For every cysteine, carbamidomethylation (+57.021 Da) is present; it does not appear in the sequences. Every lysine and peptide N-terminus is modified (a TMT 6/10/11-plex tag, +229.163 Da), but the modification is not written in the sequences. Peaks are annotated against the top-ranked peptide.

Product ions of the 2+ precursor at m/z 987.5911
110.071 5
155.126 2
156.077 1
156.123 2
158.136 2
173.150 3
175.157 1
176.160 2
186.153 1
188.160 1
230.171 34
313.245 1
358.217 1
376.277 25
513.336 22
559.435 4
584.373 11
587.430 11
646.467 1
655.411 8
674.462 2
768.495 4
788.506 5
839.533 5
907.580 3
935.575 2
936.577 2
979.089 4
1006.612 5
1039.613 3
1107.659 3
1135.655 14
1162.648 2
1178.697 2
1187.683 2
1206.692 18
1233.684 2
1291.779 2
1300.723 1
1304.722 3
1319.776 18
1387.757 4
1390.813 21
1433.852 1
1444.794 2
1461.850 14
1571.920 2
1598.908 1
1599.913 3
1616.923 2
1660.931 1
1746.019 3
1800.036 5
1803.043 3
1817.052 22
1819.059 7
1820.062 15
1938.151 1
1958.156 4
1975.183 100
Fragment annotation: y1 +K = 376.28, y2 +H = 513.34, y3 +A = 584.37, y4 +A = 655.41, y5 +L = 768.50, y6 +A = 839.53, y8 +AE = 1039.61, y10 +NF = 1300.72, y11 +S = 1387.76, b1 +K = 587.43, b2 +S = 674.46, b3 +N = 788.51, b4 +F = 935.58, b5 +A = 1006.61, b6 +E = 1135.66, b7 +A = 1206.69, b8 +L = 1319.78, b9 +A = 1390.81, b10 +A = 1461.85, b11 +H = 1598.91, a1 = 559.44, a2 = 646.47, a4 = 907.58, a6 = 1107.66, a7 = 1178.70, a8 = 1291.78, a10 = 1433.85, H immonium = 110.07, tag ion = 230.17
Candidates:
#1 KSNFAEALAAHK (0.99)
Mods: only the fixed ones
Elemental formula: C81[13C]12H151N20[15N]3O23
Theoretical neutral mass: 1973.1667 Da
Intensity explained: 55%
Protein's organism: Homo sapiens
Neutral mass: 1973.168 Da

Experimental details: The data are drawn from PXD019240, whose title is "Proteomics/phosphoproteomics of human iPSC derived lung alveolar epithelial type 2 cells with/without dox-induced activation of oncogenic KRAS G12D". The sample originates from Homo sapiens. Proteins were subjected to digestion with trypsin. Mass spectrometer used: Q Exactive HF-X. Note that fragments of known charge are reported as if singly charged.